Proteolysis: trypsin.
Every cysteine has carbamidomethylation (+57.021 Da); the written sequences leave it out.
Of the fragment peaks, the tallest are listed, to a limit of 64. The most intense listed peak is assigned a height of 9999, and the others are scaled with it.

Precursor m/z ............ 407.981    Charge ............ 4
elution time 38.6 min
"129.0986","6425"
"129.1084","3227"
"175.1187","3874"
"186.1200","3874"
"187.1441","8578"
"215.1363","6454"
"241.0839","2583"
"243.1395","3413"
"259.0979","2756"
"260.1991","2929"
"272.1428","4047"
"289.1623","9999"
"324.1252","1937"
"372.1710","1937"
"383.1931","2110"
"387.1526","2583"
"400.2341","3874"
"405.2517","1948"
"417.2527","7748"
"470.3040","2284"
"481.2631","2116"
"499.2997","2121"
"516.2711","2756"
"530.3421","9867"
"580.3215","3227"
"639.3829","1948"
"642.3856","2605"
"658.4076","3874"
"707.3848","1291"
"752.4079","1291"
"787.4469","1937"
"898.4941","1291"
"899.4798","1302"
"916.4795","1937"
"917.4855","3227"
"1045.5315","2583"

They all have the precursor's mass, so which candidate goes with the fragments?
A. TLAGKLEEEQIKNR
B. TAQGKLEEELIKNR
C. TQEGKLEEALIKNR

A, i.e. TLAGKLEEEQIKNR. The b and y ions that match come to 9 for A, 4 for B and 5 for C.

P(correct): 99%
Fragment assignments:
y1 175.1187
a2 187.1441
b2 215.1363
y2 289.1623
int. EEQ 387.1526
y3-NH3 400.2341
y3 417.2527
y4 530.3421
y5 658.4076
y6 787.4469
y7 916.4795
y8 1045.5315